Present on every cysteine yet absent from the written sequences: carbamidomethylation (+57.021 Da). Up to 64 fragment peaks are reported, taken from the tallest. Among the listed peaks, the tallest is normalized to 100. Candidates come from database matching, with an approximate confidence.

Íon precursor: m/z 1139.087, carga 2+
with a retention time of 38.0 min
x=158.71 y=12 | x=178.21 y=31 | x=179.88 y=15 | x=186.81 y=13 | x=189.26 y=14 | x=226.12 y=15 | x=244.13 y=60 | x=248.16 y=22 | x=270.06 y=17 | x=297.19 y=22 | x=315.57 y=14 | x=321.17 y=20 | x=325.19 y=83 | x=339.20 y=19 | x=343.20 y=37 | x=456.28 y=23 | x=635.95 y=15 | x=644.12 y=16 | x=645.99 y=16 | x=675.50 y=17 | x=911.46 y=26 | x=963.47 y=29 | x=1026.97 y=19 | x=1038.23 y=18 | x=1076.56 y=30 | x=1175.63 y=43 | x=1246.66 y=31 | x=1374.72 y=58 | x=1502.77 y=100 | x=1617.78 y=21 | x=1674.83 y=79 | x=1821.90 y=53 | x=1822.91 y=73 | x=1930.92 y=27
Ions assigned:
y2 +TK	248.16
y8	963.47
y9 +L	1076.56
y10 +V	1175.63
y11 +A	1246.66
y13 +GA	1374.72
y15 +GA	1502.77
y17 +GD	1674.83
y18 +F	1821.90
y18++	911.46
b3 +GVS	244.13
b4 +V	343.20
b5 +I	456.28
b3-H2O	226.12
b4-H2O	325.19
y18 M+1	1822.91
Possible identities: {"GVSVIFGDGAGAAVLSREEDVTK": 0.99}
Chemical formula: C98H161N27O35; Bonds covered: 11 of 22; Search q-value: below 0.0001; From protein: Beta-ketoacyl-[acyl-carrier-protein] synthase III (fabH, A5FNC5); Protein positions: 156-178; Organism: Flavobacterium johnsoniae

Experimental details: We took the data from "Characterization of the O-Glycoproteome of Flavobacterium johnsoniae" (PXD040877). Sample source (organism): Flavobacterium johnsoniae UW101. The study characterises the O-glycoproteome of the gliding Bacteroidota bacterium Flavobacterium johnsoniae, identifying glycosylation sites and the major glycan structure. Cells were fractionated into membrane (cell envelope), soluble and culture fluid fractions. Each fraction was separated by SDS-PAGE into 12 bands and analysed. Cells fractionated into membrane, soluble and culture fluid; SDS-PAGE, 12 gel bands excised, in-gel trypsin digestion; label-free LC-MS/MS on Orbitrap Fusion Lumos. Sample details: strain: UW101; extract: SDS-PAGE gel bands, trypsin digest. Cleaved with trypsin. Instrument = Orbitrap Fusion Lumos.